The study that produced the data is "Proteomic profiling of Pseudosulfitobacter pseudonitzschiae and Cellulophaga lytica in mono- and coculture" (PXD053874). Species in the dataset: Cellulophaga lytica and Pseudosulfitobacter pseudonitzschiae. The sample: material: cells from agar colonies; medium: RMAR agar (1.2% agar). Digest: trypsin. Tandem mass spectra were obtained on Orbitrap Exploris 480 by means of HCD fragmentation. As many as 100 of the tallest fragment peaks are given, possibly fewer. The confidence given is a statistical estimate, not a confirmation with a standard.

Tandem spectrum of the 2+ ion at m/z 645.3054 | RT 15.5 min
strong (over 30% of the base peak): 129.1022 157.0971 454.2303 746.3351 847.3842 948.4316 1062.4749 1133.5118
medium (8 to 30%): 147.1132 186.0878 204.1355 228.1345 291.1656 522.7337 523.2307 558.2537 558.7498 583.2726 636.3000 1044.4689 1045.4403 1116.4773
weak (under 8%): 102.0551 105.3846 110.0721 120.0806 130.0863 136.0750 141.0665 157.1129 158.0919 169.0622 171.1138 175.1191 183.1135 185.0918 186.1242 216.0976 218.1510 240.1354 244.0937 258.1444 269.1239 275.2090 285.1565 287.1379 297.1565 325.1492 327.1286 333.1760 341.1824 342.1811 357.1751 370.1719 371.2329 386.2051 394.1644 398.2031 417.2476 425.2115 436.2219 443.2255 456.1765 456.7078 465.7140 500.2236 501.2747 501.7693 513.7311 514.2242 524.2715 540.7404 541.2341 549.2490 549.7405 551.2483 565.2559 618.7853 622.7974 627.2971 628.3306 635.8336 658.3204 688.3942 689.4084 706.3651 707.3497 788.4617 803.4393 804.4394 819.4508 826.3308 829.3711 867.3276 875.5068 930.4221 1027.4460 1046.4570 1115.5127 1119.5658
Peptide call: GVANTTYEYSGK
Est. probability: 0.99
Theoretical neutral mass: 1288.5935 Da; Mass error: +2.1 ppm; Share of listed intensity explained: 78%; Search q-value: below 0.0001; Protein match: Secretion system C-terminal sorting domain-containing protein (Celly_1734, F0RBD6); Location: 253-264; Species: Cellulophaga lytica; Observed mass: 1288.596 Da; Order not shown by the fragments: G1-V2
Fragment matches: imm(E) (102.0551); a2 (129.1022); y1-NH3 (130.0863); imm(Y) (136.0750); y1 (147.1132); b2 (157.0971); int. AN-CO (158.0919); int. VA (171.1138); int. AN (186.0878); y2-H2O (186.1242); y2 (204.1355); int. NT (216.0976); b3 (228.1345); int. ANT-H2O (269.1239); int. VAN (285.1565); int. ANT (287.1379); y3 (291.1656); b4-NH3 (325.1492); b4 (342.1811); int. VANT (386.2051); int. TYE (394.1644); b5-H2O (425.2115); y4-H2O (436.2219); b5 (443.2255); y4 (454.2303); int. YEY (456.1765); y8-H2O^2 (465.7140); y9-H2O^2 (522.7337); y9-NH3^2 (523.2307); y10-H2O^2 (558.2537); y10-NH3^2 (558.7498); y5 (583.2726); precursor-H2O^2 (636.3000); y6 (746.3351); y7-H2O (829.3711); y7 (847.3842); y8-H2O (930.4221); y8 (948.4316); y9-H2O (1044.4689); y9-NH3 (1045.4403); y9 (1062.4749); y10-NH3 (1116.4773); y10 (1133.5118)